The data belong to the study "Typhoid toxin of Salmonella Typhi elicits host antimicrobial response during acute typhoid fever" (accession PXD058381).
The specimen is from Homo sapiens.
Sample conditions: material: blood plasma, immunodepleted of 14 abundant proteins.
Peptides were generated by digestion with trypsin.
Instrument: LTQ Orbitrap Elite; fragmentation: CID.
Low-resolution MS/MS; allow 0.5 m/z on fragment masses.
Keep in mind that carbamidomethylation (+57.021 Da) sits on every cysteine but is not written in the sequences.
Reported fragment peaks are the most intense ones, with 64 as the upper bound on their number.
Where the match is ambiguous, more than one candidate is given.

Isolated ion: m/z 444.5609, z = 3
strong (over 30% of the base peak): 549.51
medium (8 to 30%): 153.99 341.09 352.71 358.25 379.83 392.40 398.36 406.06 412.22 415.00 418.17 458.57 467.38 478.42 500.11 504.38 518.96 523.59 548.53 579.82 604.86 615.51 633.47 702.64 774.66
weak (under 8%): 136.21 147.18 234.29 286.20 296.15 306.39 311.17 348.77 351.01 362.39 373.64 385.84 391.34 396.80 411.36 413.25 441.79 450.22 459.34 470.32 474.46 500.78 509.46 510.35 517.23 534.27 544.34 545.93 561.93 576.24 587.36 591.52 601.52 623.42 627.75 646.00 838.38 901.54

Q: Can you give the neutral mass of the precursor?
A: Taking the proton mass 1.00728 off the m/z and then multiplying by 3 gives 1330.661 Da.

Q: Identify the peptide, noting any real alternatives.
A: {"LGTTYSCVGVFK": 0.98}

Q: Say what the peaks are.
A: y(1)+ at 147.18 | y(4)+ at 450.22 | y(5)+ at 549.51 | b(6)+ at 623.42 | b(7)++ at 392.40 | b(8)++ at 441.79 | b(9)++ at 470.32 | imm(Y) at 136.21